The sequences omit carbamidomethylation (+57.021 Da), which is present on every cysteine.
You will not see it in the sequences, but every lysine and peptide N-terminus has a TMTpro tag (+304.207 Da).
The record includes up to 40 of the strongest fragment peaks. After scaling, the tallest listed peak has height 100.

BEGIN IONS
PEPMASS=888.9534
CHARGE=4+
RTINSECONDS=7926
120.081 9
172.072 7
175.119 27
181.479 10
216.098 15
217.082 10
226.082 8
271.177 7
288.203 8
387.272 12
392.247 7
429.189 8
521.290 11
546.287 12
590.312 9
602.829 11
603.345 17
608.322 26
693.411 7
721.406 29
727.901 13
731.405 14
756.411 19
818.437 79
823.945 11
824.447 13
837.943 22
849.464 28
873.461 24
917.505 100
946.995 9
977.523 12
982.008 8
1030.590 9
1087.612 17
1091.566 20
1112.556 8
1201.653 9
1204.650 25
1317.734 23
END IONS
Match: SESLQQNLLHGYAFSQDENGIVSQSEVIR
Posterior probability: 0.99
Formula: C147[13C]7H243N41[15N]2O53 | Error: +0.8 ppm | Bond coverage: 24 of 28 | Measured neutral mass: 3551.784 Da
Annotation: 120.081 (immonium F), 172.072 (int(NG)), 175.119 (y1), 216.098 (int(SQ)), 217.082 (int(ES)), 271.177 (y2-NH3), 288.203 (y2), 387.272 (y3), 392.247 (b1), 429.189 (int(HGYA)), 521.290 (b2), 590.312 (b3-H2O), 603.345 (y5), 608.322 (b3), 693.411 (a4), 721.406 (b4), 727.901 (b10²⁺), 731.405 (y6), 756.411 (b11²⁺), 818.437 (y7), 837.943 (b12²⁺), 849.464 (b5), 873.461 (b13²⁺), 917.505 (y8), 946.995 (b14²⁺), 977.523 (b6), 982.008 (b15-NH3²⁺), 1030.590 (y9), 1087.612 (y10), 1091.566 (b7), 1201.653 (y11), 1204.650 (b8), 1317.734 (b9)

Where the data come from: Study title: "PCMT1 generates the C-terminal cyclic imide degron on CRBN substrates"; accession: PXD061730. The study covers Homo sapiens and Mus musculus. Enzymatic digestion was performed using trypsin. Measured on Orbitrap Eclipse (HCD).